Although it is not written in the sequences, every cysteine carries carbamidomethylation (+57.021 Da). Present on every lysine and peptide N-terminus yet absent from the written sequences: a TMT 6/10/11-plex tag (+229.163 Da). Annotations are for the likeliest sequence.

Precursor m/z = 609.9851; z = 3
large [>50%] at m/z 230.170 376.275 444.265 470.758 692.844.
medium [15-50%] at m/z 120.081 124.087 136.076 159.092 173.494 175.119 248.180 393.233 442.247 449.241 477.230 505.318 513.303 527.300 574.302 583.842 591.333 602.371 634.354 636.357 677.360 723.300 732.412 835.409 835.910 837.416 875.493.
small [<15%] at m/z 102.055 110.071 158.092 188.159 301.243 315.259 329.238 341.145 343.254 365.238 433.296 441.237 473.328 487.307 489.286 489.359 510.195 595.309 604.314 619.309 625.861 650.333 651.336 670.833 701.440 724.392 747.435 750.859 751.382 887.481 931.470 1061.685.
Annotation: 175.12: y1 +R, 634.35: y6, 747.44: y7 +L, 875.49: y8 +Q, 619.31: y11++ +PQD[Cation:Na], 692.84: y12++ +F, 329.24: b1 +V, 444.27: b2 +D, 591.33: b3 +F, 158.09: y1-NH3, 301.24: a1, 604.31: p-NH3+++, 510.20: int FPQD[Cation:Na], 120.08: Imm-F, 230.17: whole tag
Assignment: VDFPQDQLSTLTGR and a sodium ion in place of a proton (+21.982 Da), position not fixed by the fragments, probability 0.90
Neutral mass: 1826.933 Da

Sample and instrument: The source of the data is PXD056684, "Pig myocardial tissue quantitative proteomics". Source species: Sus scrofa domesticus. Sample conditions: strain: Large White; material: myocardial tissue. Digestion enzyme: trypsin. Mass spectrometer Orbitrap Fusion, fragmentation HCD.